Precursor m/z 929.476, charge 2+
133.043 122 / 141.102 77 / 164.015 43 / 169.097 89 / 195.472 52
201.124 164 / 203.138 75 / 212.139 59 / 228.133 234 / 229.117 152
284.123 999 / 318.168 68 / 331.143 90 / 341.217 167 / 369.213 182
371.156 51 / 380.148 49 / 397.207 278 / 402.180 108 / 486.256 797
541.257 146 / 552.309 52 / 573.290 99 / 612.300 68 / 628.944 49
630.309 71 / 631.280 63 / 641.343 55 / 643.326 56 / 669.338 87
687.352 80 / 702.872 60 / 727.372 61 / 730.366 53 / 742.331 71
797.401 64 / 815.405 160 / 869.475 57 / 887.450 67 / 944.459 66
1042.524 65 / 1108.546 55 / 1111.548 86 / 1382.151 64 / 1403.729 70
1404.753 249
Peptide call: ALC[+57.0215]GLTAGAVGASVGSPADLA
Estimated probability: 99%
Could also be: n/a
Molecular formula: C78H132N22O28S; Calculated monoisotopic mass: 1856.9302 Da; Matched intensity: 63%
Fragment assignments: C(cam) immonium 133.043, y_2 203.138, int GAV 228.133, int PAD 284.123, y_3 318.168, int LC[+57.0215]G 331.143, int SPAD 371.156, int PADL 397.207, b_4 402.180, y_5 486.256, y_6 573.290, y_7-H2O 612.300, y_7 630.309, b_7-H2O 669.338, b_7 687.352, b_9-H2O 797.401, b_9 815.405, y_10 887.450, y_11 944.459, b_12 1042.524, b_13-H2O 1111.548

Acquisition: Organism of origin: Physcomitrium patens. Sample details: material: protonema; treatment: high light; time: 1 h; mixed genotypes: wild type background (plastid roGFP2 sensor line) and gr1 knockout. Proteolytic enzyme: trypsin. Spectra from Q Exactive, fragmentation method HCD.